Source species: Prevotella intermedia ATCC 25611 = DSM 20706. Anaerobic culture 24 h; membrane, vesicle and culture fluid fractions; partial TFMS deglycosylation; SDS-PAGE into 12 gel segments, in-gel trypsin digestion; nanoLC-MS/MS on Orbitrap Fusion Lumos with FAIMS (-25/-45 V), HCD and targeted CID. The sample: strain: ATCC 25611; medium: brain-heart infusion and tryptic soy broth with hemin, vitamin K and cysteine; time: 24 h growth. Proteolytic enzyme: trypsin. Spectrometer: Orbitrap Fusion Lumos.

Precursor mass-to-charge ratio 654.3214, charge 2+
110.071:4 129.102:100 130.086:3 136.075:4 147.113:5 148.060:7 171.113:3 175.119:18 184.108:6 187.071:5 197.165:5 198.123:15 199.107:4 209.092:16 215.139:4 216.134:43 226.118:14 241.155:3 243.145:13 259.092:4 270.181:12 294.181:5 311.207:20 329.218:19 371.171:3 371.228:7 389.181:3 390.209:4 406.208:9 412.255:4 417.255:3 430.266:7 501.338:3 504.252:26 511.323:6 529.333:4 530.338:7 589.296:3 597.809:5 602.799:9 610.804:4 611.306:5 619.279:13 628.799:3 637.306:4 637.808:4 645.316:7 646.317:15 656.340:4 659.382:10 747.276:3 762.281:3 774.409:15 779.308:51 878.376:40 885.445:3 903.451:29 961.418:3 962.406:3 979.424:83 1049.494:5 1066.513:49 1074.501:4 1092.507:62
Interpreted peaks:
175.119	y1 +R
390.209	y4 +SGA
504.252	y5 +N
619.279	y6 +D
779.308	y7 +C(+57.02)
878.376	y8 +V
979.424	y9 +T
1092.507	y10 +L
610.804	y11^2 +K
216.134	b2 +SK
329.218	b3 +L
430.266	b4 +T
529.333	b5 +V
762.281	y7-NH3
961.418	y9-H2O
962.406	y9-NH3
1074.501	y10-H2O
198.123	b2-H2O
199.107	b2-NH3
311.207	b3-H2O
412.255	b4-H2O
511.323	b5-H2O
501.338	a5
645.316	precursor-H2O^2
215.139	int LT
611.306	y11^2 M+1
ID: SKLTVC(+57.02)DNSGAR, almost certain, 99%
Monoisotopic mass: 1306.6299 Da
Bonds covered: 9 of 11
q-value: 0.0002
From protein: Large ribosomal subunit protein uL14 (rplN, A0A0H5B628)
Organism: Prevotella intermedia
Measured neutral mass: 1306.628 Da
Peptide ends: one end was not made by the enzyme